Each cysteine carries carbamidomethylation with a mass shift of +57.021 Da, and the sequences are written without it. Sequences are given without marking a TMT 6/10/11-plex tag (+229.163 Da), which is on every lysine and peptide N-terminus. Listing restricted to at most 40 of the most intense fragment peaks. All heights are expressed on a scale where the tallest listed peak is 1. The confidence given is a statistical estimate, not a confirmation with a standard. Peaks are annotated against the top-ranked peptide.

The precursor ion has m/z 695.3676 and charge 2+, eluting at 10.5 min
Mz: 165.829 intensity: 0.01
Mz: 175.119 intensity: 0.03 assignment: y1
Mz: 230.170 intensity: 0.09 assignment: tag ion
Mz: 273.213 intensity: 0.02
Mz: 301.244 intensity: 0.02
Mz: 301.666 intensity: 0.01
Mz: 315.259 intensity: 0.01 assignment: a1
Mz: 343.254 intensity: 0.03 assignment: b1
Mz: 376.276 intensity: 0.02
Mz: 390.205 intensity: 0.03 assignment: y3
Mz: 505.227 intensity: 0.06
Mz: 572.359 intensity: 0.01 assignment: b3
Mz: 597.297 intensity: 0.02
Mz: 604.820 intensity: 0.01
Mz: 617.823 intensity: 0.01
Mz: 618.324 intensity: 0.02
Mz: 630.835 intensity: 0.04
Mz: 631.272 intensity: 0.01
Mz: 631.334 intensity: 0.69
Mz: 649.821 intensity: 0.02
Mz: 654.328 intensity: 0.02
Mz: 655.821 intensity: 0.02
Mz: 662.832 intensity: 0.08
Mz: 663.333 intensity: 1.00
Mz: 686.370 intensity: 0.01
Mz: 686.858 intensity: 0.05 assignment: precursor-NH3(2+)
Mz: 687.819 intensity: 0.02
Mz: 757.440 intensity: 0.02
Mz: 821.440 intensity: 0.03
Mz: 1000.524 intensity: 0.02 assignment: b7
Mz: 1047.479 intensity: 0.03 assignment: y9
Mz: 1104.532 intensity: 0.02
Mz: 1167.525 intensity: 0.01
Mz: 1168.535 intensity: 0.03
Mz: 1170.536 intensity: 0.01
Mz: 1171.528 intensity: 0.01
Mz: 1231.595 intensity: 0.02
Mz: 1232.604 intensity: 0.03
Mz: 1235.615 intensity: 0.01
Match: LTQNNAEQSR (0.90)
Modified residues: only the fixed ones
Calculated monoisotopic mass: 1388.7211 Da
Mass error: -0.3 ppm
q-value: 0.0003
Precursor neutral mass: 1388.721 Da
Residues the ladder does not order: T2-Q3, N4-E7, Q8-S9

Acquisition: Species sampled: Oceanidesulfovibrio marinus. The proteins underwent trypsin digestion. Acquired on Q Exactive Plus with HCD.